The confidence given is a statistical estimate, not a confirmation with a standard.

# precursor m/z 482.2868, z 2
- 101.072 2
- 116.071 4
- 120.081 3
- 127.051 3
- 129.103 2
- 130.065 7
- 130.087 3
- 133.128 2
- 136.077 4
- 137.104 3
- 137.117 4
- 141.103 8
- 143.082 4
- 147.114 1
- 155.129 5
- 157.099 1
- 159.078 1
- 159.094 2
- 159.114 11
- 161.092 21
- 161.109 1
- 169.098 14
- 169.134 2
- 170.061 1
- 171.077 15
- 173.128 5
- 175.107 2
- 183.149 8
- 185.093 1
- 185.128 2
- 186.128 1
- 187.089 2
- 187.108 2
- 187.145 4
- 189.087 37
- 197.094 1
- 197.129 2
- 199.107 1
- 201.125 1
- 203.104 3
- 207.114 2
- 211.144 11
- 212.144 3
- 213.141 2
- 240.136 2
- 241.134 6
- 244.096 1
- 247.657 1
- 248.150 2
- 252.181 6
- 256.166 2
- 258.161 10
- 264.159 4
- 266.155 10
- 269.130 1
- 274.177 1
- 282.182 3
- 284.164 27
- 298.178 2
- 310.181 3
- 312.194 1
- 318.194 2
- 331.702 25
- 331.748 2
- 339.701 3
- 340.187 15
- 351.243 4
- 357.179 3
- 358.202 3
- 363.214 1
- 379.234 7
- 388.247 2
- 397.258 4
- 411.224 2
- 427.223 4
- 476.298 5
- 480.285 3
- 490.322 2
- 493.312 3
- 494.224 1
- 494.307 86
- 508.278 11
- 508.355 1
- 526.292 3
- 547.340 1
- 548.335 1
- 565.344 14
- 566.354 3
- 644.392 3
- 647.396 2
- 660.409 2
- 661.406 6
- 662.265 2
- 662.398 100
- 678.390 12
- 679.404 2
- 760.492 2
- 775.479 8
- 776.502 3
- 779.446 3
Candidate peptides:
1) TSIPAPLEK(+8) | 99%
Modifications: a heavy SILAC label on K9
Formula: C37[13C]6H74N8[15N]2O14
Precursor mass error: +6.5 ppm
Bonds covered: 6 of 8
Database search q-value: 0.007
From protein: RNA-binding protein 6 (RBM6, P78332)
Position in protein: 581-589
Species: Homo sapiens
Observed mass: 962.559 Da
Assignments: 137.117 is y1-H2O, 141.103 is internal-PA-CO, 155.129 is y1, 161.092 is a2, 169.098 is internal-PA, 171.077 is b2-H2O, 173.128 is internal-SI-CO, 183.149 is internal-IP-CO, 189.087 is b2, 201.125 is internal-SI, 211.144 is internal-IP, 247.657 is y4(2+), 274.177 is a3, 282.182 is internal-IPA, 284.164 is b3-H2O, 298.178 is internal-SIP, 331.702 is y6(2+), 340.187 is internal-PLE, 379.234 is internal-IPAP, 388.247 is y7(2+), 397.258 is y3, 411.224 is internal-APLE, 476.298 is y4-H2O, 494.307 is y4, 508.278 is internal-PAPLE, 547.340 is y5-H2O, 565.344 is y5, 644.392 is y6-H2O, 662.398 is y6, 775.479 is y7

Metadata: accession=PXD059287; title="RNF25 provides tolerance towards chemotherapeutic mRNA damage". Organism(s): Homo sapiens. Conditions of this sample: strain: HAP1; material: cells; dose: 5 µM; time: 4 hours; extract: diGly (ubiquitin remnant) peptide enrichment. Proteins were subjected to digestion with trypsin. Instrument used: Q Exactive Plus. Fragmentation used: HCD.